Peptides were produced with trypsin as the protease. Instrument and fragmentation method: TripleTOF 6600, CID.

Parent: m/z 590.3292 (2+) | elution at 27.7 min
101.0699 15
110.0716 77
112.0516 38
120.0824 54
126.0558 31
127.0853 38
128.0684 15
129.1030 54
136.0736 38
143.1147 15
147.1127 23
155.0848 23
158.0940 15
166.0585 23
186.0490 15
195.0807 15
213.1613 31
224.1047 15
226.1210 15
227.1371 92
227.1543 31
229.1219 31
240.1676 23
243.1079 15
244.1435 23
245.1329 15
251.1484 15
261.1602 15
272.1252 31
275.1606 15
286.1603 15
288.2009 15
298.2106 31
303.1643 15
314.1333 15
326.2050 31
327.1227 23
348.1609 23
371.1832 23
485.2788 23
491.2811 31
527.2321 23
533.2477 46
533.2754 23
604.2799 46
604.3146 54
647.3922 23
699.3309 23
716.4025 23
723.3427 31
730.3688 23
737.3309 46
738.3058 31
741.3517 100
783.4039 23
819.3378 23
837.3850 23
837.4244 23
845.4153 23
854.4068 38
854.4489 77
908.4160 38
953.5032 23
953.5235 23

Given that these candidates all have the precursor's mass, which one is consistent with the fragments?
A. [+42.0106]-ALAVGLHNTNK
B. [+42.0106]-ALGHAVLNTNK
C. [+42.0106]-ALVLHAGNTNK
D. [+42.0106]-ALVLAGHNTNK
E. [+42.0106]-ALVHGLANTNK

C
Matches among the b and y ions: 5 for A, 4 for B, 11 for C, 8 for D and 6 for E.

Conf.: secure
Matched peaks: immonium H at 110.0716 | y1-H2O at 129.1030 | y1 at 147.1127 | b2 at 227.1371 | internal AGN at 243.1079 | y2 at 261.1602 | a3 at 298.2106 | b3 at 326.2050 | y7(2+) at 371.1832 | y5 at 533.2754 | y6 at 604.3146 | b6 at 647.3922 | y7-H2O at 723.3427 | y7 at 741.3517 | y8-NH3 at 837.4244 | y8 at 854.4489 | y9 at 953.5235